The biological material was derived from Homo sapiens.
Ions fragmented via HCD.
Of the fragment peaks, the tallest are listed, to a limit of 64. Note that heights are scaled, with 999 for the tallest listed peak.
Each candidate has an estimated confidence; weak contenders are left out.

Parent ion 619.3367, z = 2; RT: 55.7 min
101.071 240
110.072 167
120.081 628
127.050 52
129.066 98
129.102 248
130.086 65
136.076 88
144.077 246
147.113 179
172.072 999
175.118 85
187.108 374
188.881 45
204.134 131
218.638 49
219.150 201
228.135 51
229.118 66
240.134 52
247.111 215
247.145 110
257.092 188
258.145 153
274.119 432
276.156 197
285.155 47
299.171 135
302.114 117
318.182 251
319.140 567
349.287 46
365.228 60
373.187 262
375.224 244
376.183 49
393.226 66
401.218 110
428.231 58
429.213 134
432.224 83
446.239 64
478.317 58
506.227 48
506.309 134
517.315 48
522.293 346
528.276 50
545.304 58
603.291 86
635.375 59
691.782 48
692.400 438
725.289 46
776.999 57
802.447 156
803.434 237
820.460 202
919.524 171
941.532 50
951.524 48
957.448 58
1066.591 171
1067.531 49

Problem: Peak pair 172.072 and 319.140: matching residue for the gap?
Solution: gap=147.068; residue=phenylalanine (F); residue mass=147.068

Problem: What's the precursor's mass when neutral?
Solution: 1236.659 Da; that is (m/z − 1.00728) times 2.

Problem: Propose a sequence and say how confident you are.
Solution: (carb)-QFVQGIFVEK (99%)

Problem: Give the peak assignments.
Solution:
imm. Q	101.07
imm. F	120.08
y1-H2O	129.10
y1-NH3	130.09
a1	144.08
y1	147.11
b1	172.07
internal FV-CO	219.15
internal VQ	228.14
internal VE	229.12
internal FV	247.15
y2-H2O	258.15
y2	276.16
internal VQG	285.16
internal QGI	299.17
b2-NH3	302.11
internal GIF	318.18
b2	319.14
y3	375.22
internal FVQG	432.22
internal QGIF	446.24
y4	522.29
b5	603.29
y5	635.38
y6	692.40
y7-H2O	802.45
y7-NH3	803.43
y7	820.46
y8	919.52
y9	1066.59

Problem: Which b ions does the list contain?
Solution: b1, b2 and b5.

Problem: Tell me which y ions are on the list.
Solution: y1, y2, y3, y4, y5, y6, y7, y8 and y9.